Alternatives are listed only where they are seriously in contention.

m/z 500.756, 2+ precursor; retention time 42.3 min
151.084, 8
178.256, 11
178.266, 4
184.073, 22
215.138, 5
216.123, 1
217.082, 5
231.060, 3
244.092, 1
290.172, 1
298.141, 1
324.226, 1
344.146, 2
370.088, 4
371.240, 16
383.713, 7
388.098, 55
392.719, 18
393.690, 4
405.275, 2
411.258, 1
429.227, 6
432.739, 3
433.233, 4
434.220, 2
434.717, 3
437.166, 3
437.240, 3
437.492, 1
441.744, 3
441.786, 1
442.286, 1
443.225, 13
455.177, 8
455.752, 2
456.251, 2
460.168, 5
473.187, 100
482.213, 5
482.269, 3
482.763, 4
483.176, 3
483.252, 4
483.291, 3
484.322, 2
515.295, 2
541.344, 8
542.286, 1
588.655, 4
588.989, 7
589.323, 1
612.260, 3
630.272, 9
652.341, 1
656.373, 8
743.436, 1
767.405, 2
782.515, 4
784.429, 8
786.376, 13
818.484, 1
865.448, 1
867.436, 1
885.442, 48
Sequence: SEQDGLRVP (0.99)
Mods: none
Chemical formula: C41H69N13O16
Calculated mass: 999.4985 Da
Protein: Inter-alpha-trypsin inhibitor heavy chain H5 (ITIH5, Q86UX2)
Protein positions: 28-36
Measured neutral mass: 999.497 Da
Stretches of unproven order: S1-E2
Labelled peaks:
151.084, 8 unknown
178.256, 11 unknown
178.266, 4 unknown
184.073, 22 unknown
215.138, 5 y2
216.123, 1 unknown
217.082, 5 b2
231.060, 3 unknown
244.092, 1 unknown
290.172, 1 unknown
298.141, 1 unknown
324.226, 1 unknown
344.146, 2 unknown
370.088, 4 unknown
371.240, 16 y3
383.713, 7 y7-H2O++
388.098, 55 unknown
392.719, 18 y7++
393.690, 4 b7++
405.275, 2 unknown
411.258, 1 unknown
429.227, 6 unknown
432.739, 3 unknown
433.233, 4 unknown
434.220, 2 b8-H2O++
434.717, 3 unknown
437.166, 3 unknown
437.240, 3 unknown
437.492, 1 unknown
441.744, 3 unknown
441.786, 1 unknown
442.286, 1 unknown
443.225, 13 b8++
455.177, 8 unknown
455.752, 2 unknown
456.251, 2 unknown
460.168, 5 b4
473.187, 100 unknown
482.213, 5 unknown
482.269, 3 unknown
482.763, 4 unknown
483.176, 3 unknown
483.252, 4 unknown
483.291, 3 unknown
484.322, 2 y4
515.295, 2 unknown
541.344, 8 y5
542.286, 1 unknown
588.655, 4 unknown
588.989, 7 unknown
589.323, 1 unknown
612.260, 3 b6-H2O
630.272, 9 b6
652.341, 1 unknown
656.373, 8 y6
743.436, 1 unknown
767.405, 2 y7-NH3
782.515, 4 unknown
784.429, 8 y7
786.376, 13 b7
818.484, 1 unknown
865.448, 1 unknown
867.436, 1 b8-H2O
885.442, 48 b8

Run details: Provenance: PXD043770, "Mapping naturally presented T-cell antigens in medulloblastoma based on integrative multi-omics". Sample: Homo sapiens. Sample conditions: material: brain tumor tissue; clinical group: medulloblastoma; extract: HLA class I immunoprecipitation (W6/32). No digest: the peptides were measured without adding a protease. Mass spectrometer Orbitrap Fusion Lumos, fragmentation CID.